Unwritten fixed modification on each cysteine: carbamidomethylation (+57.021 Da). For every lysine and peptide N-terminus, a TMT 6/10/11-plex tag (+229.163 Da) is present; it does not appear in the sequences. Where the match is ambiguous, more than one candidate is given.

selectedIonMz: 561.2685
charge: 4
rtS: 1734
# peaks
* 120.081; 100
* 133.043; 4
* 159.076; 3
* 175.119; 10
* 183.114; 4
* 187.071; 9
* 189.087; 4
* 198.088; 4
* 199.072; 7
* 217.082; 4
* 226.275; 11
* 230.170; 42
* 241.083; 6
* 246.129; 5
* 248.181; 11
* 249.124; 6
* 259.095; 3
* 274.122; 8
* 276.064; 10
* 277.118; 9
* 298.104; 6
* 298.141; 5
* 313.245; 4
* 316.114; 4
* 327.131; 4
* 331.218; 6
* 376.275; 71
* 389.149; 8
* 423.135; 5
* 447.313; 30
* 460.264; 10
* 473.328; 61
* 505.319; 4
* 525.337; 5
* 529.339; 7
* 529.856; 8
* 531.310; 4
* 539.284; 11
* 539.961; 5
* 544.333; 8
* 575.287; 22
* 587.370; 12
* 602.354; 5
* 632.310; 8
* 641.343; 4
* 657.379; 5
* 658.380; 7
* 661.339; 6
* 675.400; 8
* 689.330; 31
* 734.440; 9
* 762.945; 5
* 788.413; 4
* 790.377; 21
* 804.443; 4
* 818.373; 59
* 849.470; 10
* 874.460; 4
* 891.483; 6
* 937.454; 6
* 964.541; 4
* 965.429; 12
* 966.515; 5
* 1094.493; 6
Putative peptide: TEDGGEFEEGASENNAK
Match confidence: secure
Runners-up: none
Mods: only the fixed ones
Calculated monoisotopic mass: 2241.0439 Da
Precursor error: +0.4 ppm
Share of listed intensity explained: 66%
Protein's organism: Homo sapiens
Peak identities:
Imm-F 120.081
internal-AS 159.076
internal-GE 187.071
internal-SE-CO 189.087
internal-SE-H2O 199.072
internal-SE 217.082
whole tag 230.170
internal-EE-H2O 241.083
internal-EF-CO 249.124
internal-EE 259.095
internal-EF 277.118
internal-EEG-H2O 298.104
internal-EEG 316.114
b1 331.218
y1 376.275
y2 447.313
b2 460.264
y3-NH3 544.333
b3 575.287
b4 632.310
y4-NH3 658.380
a5 661.339
y4 675.400
b5 689.330
a6 790.377
y5 804.443
b6 818.373
y6-NH3 874.460
y6 891.483
b7 965.429
b8 1094.493

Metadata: The biological source of the sample is Homo sapiens. Experimental condition: strain: SaOS-2; material: osteosarcoma cells; tmt mix: MST4 overexpression and empty vector control, three replicates each. Enzyme used for proteolysis: trypsin. The peptide ions were fragmented by HCD; the mass spectrometer was Orbitrap Fusion.